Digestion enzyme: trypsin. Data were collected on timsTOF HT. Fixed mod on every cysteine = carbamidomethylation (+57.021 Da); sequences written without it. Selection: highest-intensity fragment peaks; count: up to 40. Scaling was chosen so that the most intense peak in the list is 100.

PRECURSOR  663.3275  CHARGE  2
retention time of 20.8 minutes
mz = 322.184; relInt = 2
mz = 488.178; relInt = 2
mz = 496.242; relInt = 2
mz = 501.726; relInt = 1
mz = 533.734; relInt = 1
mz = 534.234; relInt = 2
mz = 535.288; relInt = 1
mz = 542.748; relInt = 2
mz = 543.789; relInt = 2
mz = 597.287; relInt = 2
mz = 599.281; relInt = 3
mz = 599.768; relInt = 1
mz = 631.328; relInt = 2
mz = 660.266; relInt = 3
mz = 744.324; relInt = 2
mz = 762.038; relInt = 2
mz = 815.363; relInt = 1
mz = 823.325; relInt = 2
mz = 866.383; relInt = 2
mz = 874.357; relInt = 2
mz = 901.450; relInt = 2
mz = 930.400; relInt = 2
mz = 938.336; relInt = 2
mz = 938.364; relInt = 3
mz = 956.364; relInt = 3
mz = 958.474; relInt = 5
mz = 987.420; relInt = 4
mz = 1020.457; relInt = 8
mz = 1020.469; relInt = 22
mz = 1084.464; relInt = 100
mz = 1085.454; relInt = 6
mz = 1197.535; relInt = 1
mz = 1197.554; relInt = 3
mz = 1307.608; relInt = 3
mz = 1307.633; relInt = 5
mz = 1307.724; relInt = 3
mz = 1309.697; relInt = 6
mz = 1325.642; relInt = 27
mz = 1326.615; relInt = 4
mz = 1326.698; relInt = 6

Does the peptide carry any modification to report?
Yes: oxidation on M7.

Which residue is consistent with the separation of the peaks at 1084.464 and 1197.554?
The gap amounts to 113.090; the matching residue is leucine or isoleucine (L/I) at residue mass 113.084.

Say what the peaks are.
496.242 y4 | 597.287 y5 +T | 744.324 y6 +M(+15.99) | 815.363 y7 +A | 930.400 y8 +D | 987.420 y9 +G | 1084.464 y10 +P | 1197.554 y11 +I | 599.281 y11(2+) | 901.450 b9 | 1020.469 y10-CH4SO | 533.734 y10-H2O(2+) | 631.328 parent-CH4SO(2+) | 1325.642 parent | 534.234 y10-H2O(2+) M+1

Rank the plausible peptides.
KIPGDAM(+15.99)TAYDK
Posterior probability: 99%
Not ruled out: none found

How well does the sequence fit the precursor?
The m/z should be 663.3239 in theory, so the error is +5.4 ppm.

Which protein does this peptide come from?
Tetratricopeptide repeat protein (D1631_17585, A0A3M7TKP4), residues 183 to 194 (shared; other genes: 1).